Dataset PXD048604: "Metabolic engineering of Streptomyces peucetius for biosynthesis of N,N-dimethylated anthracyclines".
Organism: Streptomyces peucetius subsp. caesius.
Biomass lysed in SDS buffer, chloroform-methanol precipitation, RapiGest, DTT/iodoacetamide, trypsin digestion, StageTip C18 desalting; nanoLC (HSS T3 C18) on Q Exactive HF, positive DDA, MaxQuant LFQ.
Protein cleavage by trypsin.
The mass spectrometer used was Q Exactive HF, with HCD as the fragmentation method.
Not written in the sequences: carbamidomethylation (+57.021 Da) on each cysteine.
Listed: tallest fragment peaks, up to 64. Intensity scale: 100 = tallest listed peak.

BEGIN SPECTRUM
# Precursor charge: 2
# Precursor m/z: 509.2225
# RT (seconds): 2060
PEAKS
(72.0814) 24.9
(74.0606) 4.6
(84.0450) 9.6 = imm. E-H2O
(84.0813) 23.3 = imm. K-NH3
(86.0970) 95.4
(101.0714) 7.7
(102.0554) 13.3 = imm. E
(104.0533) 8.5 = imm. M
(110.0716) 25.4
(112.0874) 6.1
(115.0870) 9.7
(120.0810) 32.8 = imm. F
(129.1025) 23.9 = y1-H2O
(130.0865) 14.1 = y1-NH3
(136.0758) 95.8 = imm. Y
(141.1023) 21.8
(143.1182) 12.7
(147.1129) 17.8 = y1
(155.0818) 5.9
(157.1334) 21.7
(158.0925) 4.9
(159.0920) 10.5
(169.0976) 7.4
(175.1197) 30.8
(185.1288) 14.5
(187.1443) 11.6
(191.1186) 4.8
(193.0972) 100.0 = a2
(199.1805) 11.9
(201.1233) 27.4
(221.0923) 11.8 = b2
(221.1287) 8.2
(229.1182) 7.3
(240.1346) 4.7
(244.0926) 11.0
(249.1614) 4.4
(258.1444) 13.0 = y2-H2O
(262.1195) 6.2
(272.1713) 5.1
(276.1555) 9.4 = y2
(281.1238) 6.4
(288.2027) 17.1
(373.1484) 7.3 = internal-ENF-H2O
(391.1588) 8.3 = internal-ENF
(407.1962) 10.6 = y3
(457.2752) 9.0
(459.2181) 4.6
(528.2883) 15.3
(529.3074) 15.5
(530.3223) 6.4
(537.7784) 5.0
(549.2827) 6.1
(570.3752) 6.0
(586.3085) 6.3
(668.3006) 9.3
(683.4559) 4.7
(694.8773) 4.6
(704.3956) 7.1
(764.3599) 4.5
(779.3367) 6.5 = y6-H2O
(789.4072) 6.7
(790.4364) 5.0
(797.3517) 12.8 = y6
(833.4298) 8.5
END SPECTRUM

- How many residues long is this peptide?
  Number of residues: 8.

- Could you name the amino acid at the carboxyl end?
  Lysine (K).

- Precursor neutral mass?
  1016.430 Da, from (m/z − 1.00728) × 2.

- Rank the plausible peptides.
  {"GYENFMEK": 0.99}